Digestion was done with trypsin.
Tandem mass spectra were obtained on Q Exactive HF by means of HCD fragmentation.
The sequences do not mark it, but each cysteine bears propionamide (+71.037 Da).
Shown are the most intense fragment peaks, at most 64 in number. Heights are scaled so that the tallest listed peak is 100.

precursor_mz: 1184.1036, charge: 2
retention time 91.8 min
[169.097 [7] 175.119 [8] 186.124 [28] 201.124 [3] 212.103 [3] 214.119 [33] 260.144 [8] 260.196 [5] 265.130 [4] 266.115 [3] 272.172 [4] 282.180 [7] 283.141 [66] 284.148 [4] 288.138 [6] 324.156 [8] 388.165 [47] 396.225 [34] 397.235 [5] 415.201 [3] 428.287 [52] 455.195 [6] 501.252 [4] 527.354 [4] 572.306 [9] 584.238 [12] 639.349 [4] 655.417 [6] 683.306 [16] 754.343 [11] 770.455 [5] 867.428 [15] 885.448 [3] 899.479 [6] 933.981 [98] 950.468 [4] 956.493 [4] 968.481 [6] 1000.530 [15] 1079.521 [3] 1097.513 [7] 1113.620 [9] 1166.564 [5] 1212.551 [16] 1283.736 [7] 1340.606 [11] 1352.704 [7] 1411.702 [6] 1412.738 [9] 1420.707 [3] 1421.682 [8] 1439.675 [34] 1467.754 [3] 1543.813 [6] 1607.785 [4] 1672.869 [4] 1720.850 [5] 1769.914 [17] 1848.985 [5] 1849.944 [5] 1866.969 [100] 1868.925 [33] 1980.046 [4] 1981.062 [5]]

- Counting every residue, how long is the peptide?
  21 residues.

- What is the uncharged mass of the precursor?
  2366.193 Da, obtained as 2 × (m/z − 1.00728).

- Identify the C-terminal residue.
  Lysine, written K.

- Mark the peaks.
  260.196 (y2 +LK); 428.287 (y4 +PA); 527.354 (y5 +V); 655.417 (y6 +Q); 770.455 (y7 +D); 899.479 (y8 +E); 1000.530 (y9 +T); 1113.620 (y10 +L); 1283.736 (y12 +VA); 1412.738 (y13 +E); 1543.813 (y14 +M); 1672.869 (y15 +E); 1769.914 (y16 +P); 885.448 (y16 2+); 1866.969 (y17 +P); 933.981 (y17 2+); 1980.046 (y18 +L); 214.119 (b2 +NV); 388.165 (b3 +C); 501.252 (b4 +L); 1849.944 (y17-NH3); 186.124 (a2); 169.097 (internal PA); 260.144 (internal CL-CO); 282.180 (internal PAL); 288.138 (internal CL); 324.156 (internal PPE); 396.225 (internal QVPA); 455.195 (internal PPEM); 584.238 (internal PPEME); 683.306 (internal PPEMEV); 1981.062 (y18 isotope)

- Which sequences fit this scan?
  NVCLPPEMEVALTEDQVPALK
Confidence in the match: near certain

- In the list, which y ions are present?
  y2, y4, y5, y6, y7, y8, y9, y10, y12, y13, y14, y15, y16, y17 and y18.

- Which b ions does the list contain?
  b2, b3 and b4.